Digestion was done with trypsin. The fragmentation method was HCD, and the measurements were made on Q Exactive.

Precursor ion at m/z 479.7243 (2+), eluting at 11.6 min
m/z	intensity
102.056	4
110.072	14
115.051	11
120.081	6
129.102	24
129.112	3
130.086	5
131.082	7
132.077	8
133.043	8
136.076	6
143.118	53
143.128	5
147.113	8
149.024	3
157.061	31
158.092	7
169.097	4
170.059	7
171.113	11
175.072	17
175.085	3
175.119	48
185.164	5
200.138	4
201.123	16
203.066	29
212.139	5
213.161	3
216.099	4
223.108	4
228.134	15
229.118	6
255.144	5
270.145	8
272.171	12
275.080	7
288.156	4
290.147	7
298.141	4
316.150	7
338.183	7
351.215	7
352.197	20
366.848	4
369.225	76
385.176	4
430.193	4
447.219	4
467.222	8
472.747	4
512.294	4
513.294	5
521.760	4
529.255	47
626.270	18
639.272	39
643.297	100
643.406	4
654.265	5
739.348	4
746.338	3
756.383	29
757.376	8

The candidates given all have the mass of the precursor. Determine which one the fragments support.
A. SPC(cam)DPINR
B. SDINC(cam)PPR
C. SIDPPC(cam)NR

SDINC(cam)PPR, candidate B.

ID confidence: 99%
Assigned peaks: immonium R = 129.112, immonium C(cam) = 133.043, y1-NH3 = 158.092, a2 = 175.072, y1 = 175.119, IN-CO internal = 200.138, DI-CO internal = 201.123, b2 = 203.066, IN internal = 228.134, DI internal = 229.118, y2-NH3 = 255.144, y2 = 272.171, NC(cam) internal = 275.080, a3 = 288.156, b3-H2O = 298.141, b3 = 316.150, y3-H2O = 351.215, y3-NH3 = 352.197, y3 = 369.225, b4 = 430.193, y4 = 529.255, y5-NH3 = 626.270, y5 = 643.297, y6-NH3 = 739.348, y6 = 756.383